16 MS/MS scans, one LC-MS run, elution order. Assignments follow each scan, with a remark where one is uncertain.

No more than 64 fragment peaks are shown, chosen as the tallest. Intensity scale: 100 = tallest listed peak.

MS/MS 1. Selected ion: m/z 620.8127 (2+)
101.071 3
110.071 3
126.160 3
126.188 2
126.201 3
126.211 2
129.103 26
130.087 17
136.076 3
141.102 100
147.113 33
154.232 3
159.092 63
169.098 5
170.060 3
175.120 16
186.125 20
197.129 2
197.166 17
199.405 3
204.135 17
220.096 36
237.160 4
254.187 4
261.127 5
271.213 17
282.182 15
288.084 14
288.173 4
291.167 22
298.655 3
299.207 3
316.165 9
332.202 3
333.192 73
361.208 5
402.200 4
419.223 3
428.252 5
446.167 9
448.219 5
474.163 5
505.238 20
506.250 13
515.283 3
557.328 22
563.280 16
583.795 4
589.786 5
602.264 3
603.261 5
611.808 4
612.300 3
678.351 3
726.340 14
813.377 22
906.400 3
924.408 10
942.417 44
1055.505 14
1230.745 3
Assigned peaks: immonium Q at 101.071, y1-H2O at 129.103, y1-NH3 at 130.087, immonium Y at 136.076, y1 at 147.113, y2-H2O at 186.125, y2 at 204.135, a2 at 271.213, b2-NH3 at 282.182, y3 at 291.167, b2 at 299.207, y4-NH3 at 402.200, y4 at 419.223, b3 at 428.252, y5 at 506.250, b4 at 515.283, y6 at 563.280, prec-H2O^2 at 611.808, prec-NH3^2 at 612.300, b5 at 678.351, y7 at 726.340, y8 at 813.377, y9-H2O at 924.408, y9 at 942.417, y10 at 1055.505
Ranked matches:
  K(+57.02)IESYGSQSGK (prob. 65%)
  (+57.02)-KIESYGSQSGK (prob. 25%)

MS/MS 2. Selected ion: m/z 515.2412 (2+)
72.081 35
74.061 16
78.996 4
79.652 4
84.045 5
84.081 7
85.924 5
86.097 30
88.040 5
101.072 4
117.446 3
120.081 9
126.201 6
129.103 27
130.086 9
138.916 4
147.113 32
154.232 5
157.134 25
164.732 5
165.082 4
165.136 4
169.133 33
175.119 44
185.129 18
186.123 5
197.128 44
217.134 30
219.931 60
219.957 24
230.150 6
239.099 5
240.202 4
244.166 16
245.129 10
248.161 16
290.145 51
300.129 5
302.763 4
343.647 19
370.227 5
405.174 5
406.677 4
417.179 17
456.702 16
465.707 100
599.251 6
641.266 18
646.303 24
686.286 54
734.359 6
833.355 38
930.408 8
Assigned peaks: immonium V at 72.081, immonium D at 88.040, immonium F at 120.081, a2 at 169.133, y1 at 175.119, b2 at 197.128, internal PF-CO at 217.134, internal PF at 245.129, y2 at 290.145, y4^2 at 300.129, y5^2 at 343.647, y3 at 405.174, y6^2 at 417.179, y7-H2O^2 at 456.702, y7^2 at 465.707, y4 at 599.251, internal PFSH(+57.02)D at 641.266, y5 at 686.286, y6 at 833.355, y7 at 930.408
Ranked matches:
  VPFSH(+57.02)DDR (prob. 75%)

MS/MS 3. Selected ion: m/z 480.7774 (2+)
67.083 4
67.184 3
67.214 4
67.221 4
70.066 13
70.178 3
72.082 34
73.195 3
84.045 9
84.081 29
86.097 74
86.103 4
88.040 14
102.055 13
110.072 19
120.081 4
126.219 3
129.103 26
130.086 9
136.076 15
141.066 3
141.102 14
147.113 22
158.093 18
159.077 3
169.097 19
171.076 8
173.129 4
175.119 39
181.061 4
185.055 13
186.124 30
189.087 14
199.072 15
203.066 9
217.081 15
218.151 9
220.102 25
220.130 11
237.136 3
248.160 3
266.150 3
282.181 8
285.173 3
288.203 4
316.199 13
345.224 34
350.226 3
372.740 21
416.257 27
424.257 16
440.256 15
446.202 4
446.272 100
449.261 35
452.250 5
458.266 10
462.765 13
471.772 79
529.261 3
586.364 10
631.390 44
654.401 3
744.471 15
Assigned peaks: immonium E-H2O at 84.045, immonium L/I at 86.097, a1 at 102.055, internal TG-H2O at 141.066, y1-NH3 at 158.093, internal TG at 159.077, y1 at 175.119, a2 at 189.087, b2-H2O at 199.072, b2 at 217.081, y2 at 288.203, y5^2 at 316.199, y3 at 345.224, y6^2 at 372.740, y7^2 at 416.257, y4 at 446.272, prec-H2O^2 at 471.772, y5 at 631.390, y6 at 744.471
Ranked matches:
  ESLK(+57.02)TGLR (prob. 75%)

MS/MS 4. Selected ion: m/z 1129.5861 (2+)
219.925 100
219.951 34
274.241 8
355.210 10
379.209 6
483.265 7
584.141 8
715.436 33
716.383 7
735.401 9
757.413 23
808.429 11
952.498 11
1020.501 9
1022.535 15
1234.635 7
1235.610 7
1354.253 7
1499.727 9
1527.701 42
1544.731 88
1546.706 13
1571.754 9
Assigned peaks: y3 at 355.210, b4 at 379.209, y4 at 483.265, b8 at 757.413, y7 at 808.429, y9-H2O at 1020.501, b11 at 1022.535, y11 at 1234.635
Ranked matches:
  ALGHVAHAHGAPVETPEVQHAK isolated at M+2 (prob. 90%)
Explained intensity: 19% | Residues the ladder does not order: A1-H4, V5-A8, H9-A11, P12-T15, P16-V18, H20-K22

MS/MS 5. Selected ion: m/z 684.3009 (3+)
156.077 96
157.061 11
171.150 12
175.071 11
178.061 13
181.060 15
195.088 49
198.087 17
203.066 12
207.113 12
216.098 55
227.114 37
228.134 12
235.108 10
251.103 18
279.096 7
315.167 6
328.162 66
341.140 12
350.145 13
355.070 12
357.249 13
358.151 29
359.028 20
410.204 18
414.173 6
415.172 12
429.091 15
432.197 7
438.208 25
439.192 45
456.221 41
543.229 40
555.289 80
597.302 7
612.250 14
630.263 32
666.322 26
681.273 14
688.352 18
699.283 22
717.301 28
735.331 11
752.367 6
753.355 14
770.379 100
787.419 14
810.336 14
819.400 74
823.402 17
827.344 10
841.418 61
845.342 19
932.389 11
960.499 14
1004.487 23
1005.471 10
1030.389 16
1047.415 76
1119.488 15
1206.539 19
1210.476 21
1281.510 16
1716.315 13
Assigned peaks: y1 at 156.077, internal SS-H2O at 157.061, internal SS at 175.071, b2 at 195.088, internal QS-H2O at 198.087, internal SD at 203.066, internal YA-CO at 207.113, internal QS at 216.098, y2 at 227.114, internal QV at 228.134, internal YA at 235.108, internal DY-CO at 251.103, internal DY at 279.096, internal SQV at 315.167, y3 at 328.162, b7-H2O^2 at 350.145, b3 at 358.151, b8-H2O^2 at 414.173, b4 at 415.172, y4-H2O at 438.208, y4-NH3 at 439.192, y4 at 456.221, b5 at 543.229, y5 at 555.289, b6-H2O at 612.250, b6 at 630.263, y6-NH3 at 666.322, b7-H2O at 699.283, b7 at 717.301, y7-H2O at 752.367, y7-NH3 at 753.355, y7 at 770.379, y8-H2O at 823.402, b8-H2O at 827.344, y8 at 841.418, b9 at 932.389, y9 at 1004.487, b10-NH3 at 1030.389, b10 at 1047.415, y11 at 1206.539, b11 at 1210.476, b12 at 1281.510
Ranked matches:
  GHYGQSSQSDYASQVQTAH (prob. 99%)
Mass error: +1.6 ppm | Explained intensity: 77% | Residues the ladder does not order: G1-H2, S13-Q14

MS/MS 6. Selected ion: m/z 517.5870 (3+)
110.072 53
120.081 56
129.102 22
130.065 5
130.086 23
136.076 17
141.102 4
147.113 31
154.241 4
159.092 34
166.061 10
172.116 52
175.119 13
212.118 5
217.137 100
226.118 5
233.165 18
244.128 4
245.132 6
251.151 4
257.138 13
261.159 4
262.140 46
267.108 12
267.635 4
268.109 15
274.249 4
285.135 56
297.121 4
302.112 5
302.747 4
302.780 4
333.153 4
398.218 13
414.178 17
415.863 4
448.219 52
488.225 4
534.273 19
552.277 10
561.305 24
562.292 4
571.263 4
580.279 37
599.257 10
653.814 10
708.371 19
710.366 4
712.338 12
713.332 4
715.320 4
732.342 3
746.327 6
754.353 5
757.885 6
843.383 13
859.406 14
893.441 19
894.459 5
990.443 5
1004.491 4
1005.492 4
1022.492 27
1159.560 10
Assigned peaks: none
Ranked matches: unassigned

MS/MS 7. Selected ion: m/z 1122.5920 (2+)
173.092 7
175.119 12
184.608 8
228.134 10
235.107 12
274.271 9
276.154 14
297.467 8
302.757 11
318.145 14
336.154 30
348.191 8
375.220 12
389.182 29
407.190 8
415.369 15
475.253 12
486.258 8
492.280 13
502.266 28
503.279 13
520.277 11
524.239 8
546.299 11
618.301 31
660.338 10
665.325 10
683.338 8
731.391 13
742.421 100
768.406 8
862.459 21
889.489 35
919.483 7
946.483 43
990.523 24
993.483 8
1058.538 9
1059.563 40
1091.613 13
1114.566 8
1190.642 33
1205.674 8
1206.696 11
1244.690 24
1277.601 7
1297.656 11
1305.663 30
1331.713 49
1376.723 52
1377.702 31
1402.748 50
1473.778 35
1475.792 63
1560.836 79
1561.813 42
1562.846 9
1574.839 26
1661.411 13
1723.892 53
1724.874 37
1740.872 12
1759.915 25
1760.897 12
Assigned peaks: y1 at 175.119, b2 at 228.134, b5-NH3 at 524.239, y5 at 546.299, y7 at 742.421, b7 at 768.406, y8 at 889.489, y9 at 990.523, y11 at 1190.642, y12 at 1305.663, y13 at 1376.723, y14 at 1475.792, y15 at 1574.839, y17 at 1759.915
Ranked matches:
  INQQGQVVADSLTFPVNGISR isolated at M+1 (prob. 98%)
Explained intensity: 31% | Residues the ladder does not order: I1-N2, G5-Q6, S11-L12, P15-V16, N17-S20

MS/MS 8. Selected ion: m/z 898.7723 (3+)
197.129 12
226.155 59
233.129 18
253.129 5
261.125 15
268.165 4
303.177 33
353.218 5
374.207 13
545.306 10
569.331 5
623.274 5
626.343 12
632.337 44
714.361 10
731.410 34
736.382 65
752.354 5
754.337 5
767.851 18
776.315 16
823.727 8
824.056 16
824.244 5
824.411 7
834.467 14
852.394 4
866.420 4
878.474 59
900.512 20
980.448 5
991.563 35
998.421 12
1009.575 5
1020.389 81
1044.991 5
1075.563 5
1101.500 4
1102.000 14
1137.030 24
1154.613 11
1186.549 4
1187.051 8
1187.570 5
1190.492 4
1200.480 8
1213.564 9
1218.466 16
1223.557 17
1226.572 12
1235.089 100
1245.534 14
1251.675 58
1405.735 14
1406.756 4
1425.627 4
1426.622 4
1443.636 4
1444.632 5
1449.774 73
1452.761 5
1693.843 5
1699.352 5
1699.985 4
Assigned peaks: internal PV at 197.129, b2 at 226.155, internal PY-CO at 233.129, internal PY at 261.125, internal PVA at 268.165, y2 at 303.177, internal PYL at 374.207, y4 at 545.306, b11^2 at 623.274, y10^2 at 626.343, y5 at 632.337, y6 at 731.410, y21^3 at 823.727, y21^3 M+1 at 824.056, b15^2 at 852.394, y22^3 at 866.420, y7 at 878.474, y16^2 at 980.448, y8 at 991.563, y18^2 at 1101.500, y19^2 at 1137.030, y9 at 1154.613, y20^2 at 1186.549, y20^2 M+1 at 1187.051, b21-H2O^2 at 1187.570, y21-NH3^2 at 1226.572, y21^2 at 1235.089, b11 at 1245.534, y10 at 1251.675, b13-H2O at 1425.627, b13-NH3 at 1426.622, b13 at 1443.636, b13 M+1 at 1444.632, y12 at 1449.774, y14 at 1693.843
Ranked matches:
  PKPVANQEDEDPTPYLFVSLEQR plus a sodium ion in place of a proton (+21.982 Da), site not determined (prob. 90%)

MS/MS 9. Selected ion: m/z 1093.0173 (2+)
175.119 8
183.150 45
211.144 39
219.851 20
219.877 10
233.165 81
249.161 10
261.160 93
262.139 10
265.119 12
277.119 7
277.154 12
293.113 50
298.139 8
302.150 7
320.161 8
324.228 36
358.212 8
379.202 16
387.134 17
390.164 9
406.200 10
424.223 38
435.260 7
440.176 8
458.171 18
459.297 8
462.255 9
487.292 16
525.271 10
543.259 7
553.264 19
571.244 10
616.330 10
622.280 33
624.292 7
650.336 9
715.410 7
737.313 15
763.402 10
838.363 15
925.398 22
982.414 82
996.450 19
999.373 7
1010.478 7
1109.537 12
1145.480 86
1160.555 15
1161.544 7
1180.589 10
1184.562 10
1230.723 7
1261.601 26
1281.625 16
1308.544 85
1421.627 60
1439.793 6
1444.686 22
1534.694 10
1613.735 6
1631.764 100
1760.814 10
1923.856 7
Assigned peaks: internal PI-CO at 183.150, internal PI at 211.144, a2 at 233.165, internal LY-CO at 249.161, b2 at 261.160, y2 at 262.139, internal YE-CO at 265.119, internal LY at 277.154, internal YE at 293.113, internal PIL at 324.228, internal YEP at 390.164, internal LYE at 406.200, b3 at 424.223, y4 at 462.255, internal PILY at 487.292, a4 at 525.271, b4 at 553.264, y5 at 622.280, y6 at 737.313, b6 at 763.402, y7 at 838.363, y8 at 925.398, y9 at 982.414, y17-NH3^2 at 1010.478, y10 at 1145.480, y11 at 1308.544, y12 at 1421.627, y13 at 1534.694, y14-H2O at 1613.735, y14 at 1631.764, y15 at 1760.814, y16 at 1923.856
Ranked matches:
  FLYEPILYYGSTDC(+57.02)SIDK isolated at M+1 (prob. 99%)
Explained intensity: 74% | Residues the ladder does not order: F1-L2, S15-I16, D17-K18

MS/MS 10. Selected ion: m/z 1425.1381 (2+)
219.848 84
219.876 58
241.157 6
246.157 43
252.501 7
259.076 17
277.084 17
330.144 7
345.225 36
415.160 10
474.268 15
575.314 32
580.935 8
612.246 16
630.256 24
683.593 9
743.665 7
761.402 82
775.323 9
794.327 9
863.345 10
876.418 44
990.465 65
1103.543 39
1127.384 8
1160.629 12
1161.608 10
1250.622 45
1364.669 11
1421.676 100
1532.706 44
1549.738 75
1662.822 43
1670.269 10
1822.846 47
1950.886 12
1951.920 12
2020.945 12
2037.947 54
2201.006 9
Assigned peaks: y2 at 246.157, b2-H2O at 259.076, b2 at 277.084, y3 at 345.225, b4-H2O at 415.160, y4 at 474.268, y5 at 575.314, b6-H2O at 630.256, y6 at 761.402, y7 at 876.418, y8 at 990.465, y9 at 1103.543, y10 at 1250.622, y11 at 1364.669, y12 at 1421.676, y13-NH3 at 1532.706, y13 at 1549.738, y14 at 1662.822, y15 at 1822.846, y16 at 1950.886, y17-NH3 at 2020.945, y17 at 2037.947, y18 at 2201.006
Ranked matches:
  EM(+15.99)VGNTYSQC(+57.02)IQGNFLNDWTEVAR isolated at M+1 (prob. 99%)
Explained intensity: 76% | Residues the ladder does not order: E1-M2, V3-T6, A23-R24

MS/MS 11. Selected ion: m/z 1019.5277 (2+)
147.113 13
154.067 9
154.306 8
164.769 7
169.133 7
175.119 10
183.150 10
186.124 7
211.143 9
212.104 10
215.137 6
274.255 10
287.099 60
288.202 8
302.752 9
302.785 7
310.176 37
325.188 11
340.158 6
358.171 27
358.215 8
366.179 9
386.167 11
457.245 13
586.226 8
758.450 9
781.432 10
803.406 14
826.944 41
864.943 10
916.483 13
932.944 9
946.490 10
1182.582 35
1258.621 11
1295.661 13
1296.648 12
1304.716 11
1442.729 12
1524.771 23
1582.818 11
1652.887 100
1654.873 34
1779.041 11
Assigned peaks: y1 at 147.113, internal PI-CO at 183.150, internal PI at 211.143, internal PN at 212.104, b3 at 287.099, y2 at 310.176, internal IPN at 325.188, a4 at 358.171, internal PIF at 358.215, b4 at 386.167, y3 at 457.245, y6 at 781.432, y13^2 at 826.944, b15^2 at 864.943, y9 at 1182.582, y10 at 1295.661, y11 at 1442.729, y13 at 1652.887
Ranked matches:
  GDNVPIFLHEIPNLFYK, carrying a sodium ion in place of a proton (+21.982 Da) at an undetermined site (prob. 90%)

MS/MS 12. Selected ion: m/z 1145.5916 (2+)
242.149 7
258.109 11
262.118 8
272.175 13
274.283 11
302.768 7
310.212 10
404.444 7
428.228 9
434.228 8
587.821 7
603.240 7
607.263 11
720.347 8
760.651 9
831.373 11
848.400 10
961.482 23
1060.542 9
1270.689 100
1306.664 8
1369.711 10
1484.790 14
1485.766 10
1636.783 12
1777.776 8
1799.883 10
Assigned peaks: internal LQ at 242.149, internal QE at 258.109, a2 at 272.175, internal VPL at 310.212, b3 at 428.228, y5 at 607.263, y6 at 720.347, y7-NH3 at 831.373, y7 at 848.400, y8 at 961.482, y9 at 1060.542, y11 at 1270.689, y13 at 1484.790
Ranked matches:
  WLQETFDVPLVIQLTDDEK isolated at M+1 (prob. 90%)
Explained intensity: 66% | Residues the ladder does not order: W1-Q3, E4-F6, D7-V8, P9-L10, T15-K19

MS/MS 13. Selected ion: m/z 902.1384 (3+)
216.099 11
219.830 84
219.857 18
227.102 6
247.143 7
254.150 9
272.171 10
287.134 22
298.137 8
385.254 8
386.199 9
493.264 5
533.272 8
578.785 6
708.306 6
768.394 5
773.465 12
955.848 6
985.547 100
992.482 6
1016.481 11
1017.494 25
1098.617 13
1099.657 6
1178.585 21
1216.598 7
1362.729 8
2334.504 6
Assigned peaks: b2 at 216.099, internal VF at 247.143, y2 at 272.171, b3 at 287.134, y3 at 385.254, b4 at 386.199, b5 at 533.272, y6 at 773.465, y8 at 985.547, y9 at 1098.617
Ranked matches:
  TNAVFPVQNC(+57.02)FVEVLPDQFIIPR isolated at M+1 (prob. 85%)
Explained intensity: 45% | Residues the ladder does not order: T1-N2, P6-V14, P16-D17, Q18-I20, P22-R23

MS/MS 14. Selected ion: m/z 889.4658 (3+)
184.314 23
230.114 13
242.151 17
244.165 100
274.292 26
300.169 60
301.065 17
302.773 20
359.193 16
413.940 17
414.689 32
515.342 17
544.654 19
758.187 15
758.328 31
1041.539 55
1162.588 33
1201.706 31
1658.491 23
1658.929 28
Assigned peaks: internal QT at 230.114, internal GIA at 242.151, y2 at 244.165, b2 at 300.169, y3 at 359.193, b10 at 1041.539, y10 at 1162.588
Ranked matches:
  IWISNGGIAEIM(+15.99)TVFAQTEQVDPK isolated at M+3 (prob. 55%)

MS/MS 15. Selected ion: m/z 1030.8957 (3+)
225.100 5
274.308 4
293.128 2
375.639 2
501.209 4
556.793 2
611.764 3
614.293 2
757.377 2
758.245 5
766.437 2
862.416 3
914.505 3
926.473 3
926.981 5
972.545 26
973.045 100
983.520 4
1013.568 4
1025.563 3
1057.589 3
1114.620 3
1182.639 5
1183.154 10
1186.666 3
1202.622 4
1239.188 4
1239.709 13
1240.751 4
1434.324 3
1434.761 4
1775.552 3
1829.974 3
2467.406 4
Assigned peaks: b2 at 225.100, b4 at 501.209, b5 at 614.293, b13^2 at 757.377, y9 at 914.505, b16^2 at 926.473, b16^2 M+1 at 926.981, y10 at 1013.568, y20^2 at 1057.589, y22^2 at 1182.639, y23^2 at 1239.188
Ranked matches:
  HSFEIIHLLTGENPLQILVSAIINSGPR with a sodium ion in place of a proton (+21.982 Da); the site is not settled (prob. 40%)

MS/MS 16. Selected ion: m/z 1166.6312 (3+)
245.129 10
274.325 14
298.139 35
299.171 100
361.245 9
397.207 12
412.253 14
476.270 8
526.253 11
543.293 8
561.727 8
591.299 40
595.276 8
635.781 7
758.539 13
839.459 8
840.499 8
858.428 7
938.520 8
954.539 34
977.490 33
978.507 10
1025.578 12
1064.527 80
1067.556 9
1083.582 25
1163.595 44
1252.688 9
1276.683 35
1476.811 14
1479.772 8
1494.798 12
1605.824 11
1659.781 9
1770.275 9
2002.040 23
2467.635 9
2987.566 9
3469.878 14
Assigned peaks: internal PF at 245.129, internal EPA at 298.139, b3 at 299.171, y3 at 361.245, internal PAEV at 397.207, b4 at 412.253, y4 at 476.270, internal PAEVE at 526.253, internal PFIAN at 543.293, y5 at 591.299, b8 at 840.499, b9 at 954.539, y8 at 977.490, b10 at 1025.578, y9 at 1064.527, y10 at 1163.595, y11 at 1276.683, y13 at 1476.811, y14 at 1605.824, y18 at 2002.040, y27 at 2987.566
Ranked matches:
  NIAIPFIANALNIEPAEVESLLVSC(+57.02)ILDDTIK isolated at M+2 (prob. 98%)
Explained intensity: 75% | Residues the ladder does not order: N1-A3, F6-A8, L11-E14, P15-V18, S20-L21, C25-L27, T30-K32

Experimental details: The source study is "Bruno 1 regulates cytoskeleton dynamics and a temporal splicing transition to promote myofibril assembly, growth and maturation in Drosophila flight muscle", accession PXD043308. This one is from Drosophila melanogaster. Dissected flight muscle (30 flies per sample) processed with iST kit (trypsin); peptides separated on 25 cm C18 nanoLC column, 100 min gradient; Q Exactive HF, data-dependent top-10 acquisition, label-free. Conditions of this sample: material: flight muscle. Digestion was done with trypsin. The measurements used Q Exactive HF as the mass spectrometer and HCD for fragmentation.